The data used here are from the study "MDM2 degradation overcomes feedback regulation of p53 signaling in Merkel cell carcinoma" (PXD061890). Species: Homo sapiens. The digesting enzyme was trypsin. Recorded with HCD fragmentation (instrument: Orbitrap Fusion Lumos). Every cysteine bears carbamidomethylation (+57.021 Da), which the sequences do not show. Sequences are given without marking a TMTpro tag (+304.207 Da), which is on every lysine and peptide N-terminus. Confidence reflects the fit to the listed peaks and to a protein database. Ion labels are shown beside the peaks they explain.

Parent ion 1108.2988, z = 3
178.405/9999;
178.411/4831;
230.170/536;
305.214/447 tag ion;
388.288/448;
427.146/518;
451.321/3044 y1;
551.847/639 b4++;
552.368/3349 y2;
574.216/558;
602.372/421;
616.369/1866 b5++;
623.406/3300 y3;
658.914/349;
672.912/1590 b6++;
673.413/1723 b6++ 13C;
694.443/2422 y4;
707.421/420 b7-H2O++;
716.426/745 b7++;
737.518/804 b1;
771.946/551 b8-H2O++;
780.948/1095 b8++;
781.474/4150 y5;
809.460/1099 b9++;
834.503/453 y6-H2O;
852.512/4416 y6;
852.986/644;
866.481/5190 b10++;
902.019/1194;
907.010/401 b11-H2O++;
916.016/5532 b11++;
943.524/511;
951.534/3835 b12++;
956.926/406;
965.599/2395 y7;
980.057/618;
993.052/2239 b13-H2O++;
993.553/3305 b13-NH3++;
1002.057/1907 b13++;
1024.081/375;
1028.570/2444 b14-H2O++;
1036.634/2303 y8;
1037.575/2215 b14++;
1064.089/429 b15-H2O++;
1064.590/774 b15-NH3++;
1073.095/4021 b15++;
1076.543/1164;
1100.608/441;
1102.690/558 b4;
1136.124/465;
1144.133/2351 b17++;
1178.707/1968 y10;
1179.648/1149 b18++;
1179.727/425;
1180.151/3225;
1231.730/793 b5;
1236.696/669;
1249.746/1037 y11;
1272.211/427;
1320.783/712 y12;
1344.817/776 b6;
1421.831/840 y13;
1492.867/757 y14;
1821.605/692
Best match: KVEHEISEGNVATAAAAALASAATK
Certainty: 0.99
Calculated monoisotopic mass: 3321.8714 Da; Share of listed intensity explained: 73%; Backbone bonds with an ion: 21 of 24; Observed mass: 3321.875 Da; Order not fixed by the main ion series: V2-H4